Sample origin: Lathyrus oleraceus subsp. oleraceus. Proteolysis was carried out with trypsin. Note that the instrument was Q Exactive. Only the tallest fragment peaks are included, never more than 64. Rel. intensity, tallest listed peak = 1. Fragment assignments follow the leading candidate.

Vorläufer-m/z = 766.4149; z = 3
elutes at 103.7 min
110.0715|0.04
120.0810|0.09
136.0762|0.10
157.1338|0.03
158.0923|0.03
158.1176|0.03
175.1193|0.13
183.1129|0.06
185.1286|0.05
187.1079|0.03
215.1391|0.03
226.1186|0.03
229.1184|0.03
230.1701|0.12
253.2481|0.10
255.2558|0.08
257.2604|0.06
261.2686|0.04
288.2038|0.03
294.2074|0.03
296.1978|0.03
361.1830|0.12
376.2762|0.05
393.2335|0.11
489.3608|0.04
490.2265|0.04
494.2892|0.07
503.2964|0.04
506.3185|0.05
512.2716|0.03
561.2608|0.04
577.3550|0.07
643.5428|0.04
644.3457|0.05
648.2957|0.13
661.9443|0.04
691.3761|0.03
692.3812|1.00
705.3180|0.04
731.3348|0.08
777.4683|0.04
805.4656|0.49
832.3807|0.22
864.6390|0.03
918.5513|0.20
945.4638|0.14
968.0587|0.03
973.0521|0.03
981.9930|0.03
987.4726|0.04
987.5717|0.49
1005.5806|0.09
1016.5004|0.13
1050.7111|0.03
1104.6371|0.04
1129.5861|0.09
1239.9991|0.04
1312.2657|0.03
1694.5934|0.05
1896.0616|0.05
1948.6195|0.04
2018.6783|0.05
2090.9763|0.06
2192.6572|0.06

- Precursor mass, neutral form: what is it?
  2296.223 Da, where the mass equals 3 times (m/z − 1.00728).

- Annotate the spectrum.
  - 175.1193: y1 +R
- 361.1830: y3 +GE
- 490.2265: y4 +E
- 561.2608: y5 +A
- 648.2957: y6 +S
- 393.2335: b1 +(tmt)-Y
- 506.3185: b2 +L
- 577.3550: b3 +A
- 692.3812: b4 +D
- 805.4656: b5 +I
- 918.5513: b6 +L
- 1005.5806: b7 +S
- 158.0923: y1-NH3
- 731.3348: y7-CH4SO
- 832.3807: y8-CH4SO
- 945.4638: y9-CH4SO
- 1016.5004: y10-CH4SO
- 1129.5861: y11-CH4SO
- 987.5717: b7-H2O
- 777.4683: a5
- 157.1338: int. LA-CO
- 185.1286: int. LA
- 187.1079: int. SV
- 215.1391: int. LT
- 229.1184: int. DI
- 136.0762: imm Y
- 230.1701: tag ion

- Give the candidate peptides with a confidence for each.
  (tmt)-YLADILSVLALTM(ox)SAEGER
Confidence: almost certain, 99%
Alternative assignments: -